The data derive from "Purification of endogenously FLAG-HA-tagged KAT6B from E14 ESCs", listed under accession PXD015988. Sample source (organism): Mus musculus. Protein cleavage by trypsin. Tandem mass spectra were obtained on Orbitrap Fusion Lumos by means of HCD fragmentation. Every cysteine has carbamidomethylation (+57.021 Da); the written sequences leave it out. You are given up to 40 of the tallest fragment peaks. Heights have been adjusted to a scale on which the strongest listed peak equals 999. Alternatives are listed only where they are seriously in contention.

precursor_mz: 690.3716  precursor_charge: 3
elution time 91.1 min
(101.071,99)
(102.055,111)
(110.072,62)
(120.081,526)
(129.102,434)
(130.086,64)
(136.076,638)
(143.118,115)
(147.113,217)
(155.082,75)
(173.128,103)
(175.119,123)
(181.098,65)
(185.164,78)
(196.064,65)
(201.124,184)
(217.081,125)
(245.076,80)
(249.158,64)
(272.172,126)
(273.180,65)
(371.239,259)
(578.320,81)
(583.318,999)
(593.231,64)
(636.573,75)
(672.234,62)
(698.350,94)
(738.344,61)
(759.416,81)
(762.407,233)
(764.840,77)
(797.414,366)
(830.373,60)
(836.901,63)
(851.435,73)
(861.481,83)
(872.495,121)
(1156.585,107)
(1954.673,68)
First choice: KFQVGQAIEATVVDPDVPR, probability 90%
Modifications: none; Theoretical neutral mass: 2068.0953 Da; Bond coverage: 8 of 18; Source protein: Protein RRP5 homolog (Pdcd11, Q6NS46); Neutral mass: 2068.093 Da
Annotated peaks:
(101.071,99) "Q immonium"
(102.055,111) "E immonium"
(110.072,62) "none"
(120.081,526) "F immonium"
(129.102,434) "none"
(130.086,64) "none"
(136.076,638) "none"
(143.118,115) "none"
(147.113,217) "none"
(155.082,75) "none"
(173.128,103) "internal TV-28"
(175.119,123) "y(1)"
(181.098,65) "none"
(185.164,78) "none"
(196.064,65) "none"
(201.124,184) "internal TV"
(217.081,125) "none"
(245.076,80) "none"
(249.158,64) "none"
(272.172,126) "y(2)"
(273.180,65) "none"
(371.239,259) "y(3)"
(578.320,81) "none"
(583.318,999) "y(5)"
(593.231,64) "none"
(636.573,75) "none"
(672.234,62) "none"
(698.350,94) "y(6)"
(738.344,61) "none"
(759.416,81) "b(7)"
(762.407,233) "none"
(764.840,77) "none"
(797.414,366) "y(7)"
(830.373,60) "none"
(836.901,63) "none"
(851.435,73) "none"
(861.481,83) "none"
(872.495,121) "b(8)"
(1156.585,107) "b(11)-17"
(1954.673,68) "none"